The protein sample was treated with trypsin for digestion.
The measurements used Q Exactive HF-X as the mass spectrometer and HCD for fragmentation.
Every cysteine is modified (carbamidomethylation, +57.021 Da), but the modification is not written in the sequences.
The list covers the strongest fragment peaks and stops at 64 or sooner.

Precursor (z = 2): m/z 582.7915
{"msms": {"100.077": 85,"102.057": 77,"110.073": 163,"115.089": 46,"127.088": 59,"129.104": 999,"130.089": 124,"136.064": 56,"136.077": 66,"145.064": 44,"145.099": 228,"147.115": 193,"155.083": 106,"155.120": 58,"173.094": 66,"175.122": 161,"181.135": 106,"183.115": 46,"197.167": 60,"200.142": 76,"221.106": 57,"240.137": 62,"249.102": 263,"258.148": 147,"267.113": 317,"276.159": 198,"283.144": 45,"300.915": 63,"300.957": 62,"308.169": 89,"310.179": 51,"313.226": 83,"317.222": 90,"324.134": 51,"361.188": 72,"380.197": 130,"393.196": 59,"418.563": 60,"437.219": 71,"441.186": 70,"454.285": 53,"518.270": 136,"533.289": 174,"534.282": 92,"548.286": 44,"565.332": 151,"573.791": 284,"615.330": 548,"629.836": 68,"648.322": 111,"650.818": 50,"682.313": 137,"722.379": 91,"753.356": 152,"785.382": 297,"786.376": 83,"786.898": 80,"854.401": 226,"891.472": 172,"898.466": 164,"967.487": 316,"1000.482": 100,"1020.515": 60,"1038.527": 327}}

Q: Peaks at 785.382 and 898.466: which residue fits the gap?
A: The observed gap, 113.084, agrees with the residue mass of leucine or isoleucine (L/I), 113.084.

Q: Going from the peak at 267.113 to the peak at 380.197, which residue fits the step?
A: The interval measures 113.084 and matches leucine or isoleucine (L/I), residue mass 113.084.

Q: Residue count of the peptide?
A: Residue count: 10.

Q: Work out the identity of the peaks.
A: {"175.122": "y1+", "533.289": "y5+", "648.322": "y6+", "785.382": "y7+", "393.196": "y7++", "898.466": "y8+", "518.270": "y9++", "267.113": "b2+", "380.197": "b3+", "249.102": "b2-H2O+", "102.057": "a1+", "573.791": "precursor-H2O++", "110.073": "imm H"}

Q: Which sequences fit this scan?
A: EHIHDMAGVR - secure, 99%

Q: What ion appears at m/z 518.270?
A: m/z 518.270: y9++, the last 9 residues (HIHDMAGVR), charge 2+.

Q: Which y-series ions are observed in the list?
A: y1, y5, y6, y7, y8 and y9.

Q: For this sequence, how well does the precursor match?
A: +15.3 ppm, based on a calculated m/z of 582.7826.

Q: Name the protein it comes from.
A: (P)ppGpp synthetase (relQ, A0A2X0Q2E7, Brochothrix thermosphacta), residues 78 to 87; the same sequence is also encoded elsewhere (other genes: 1).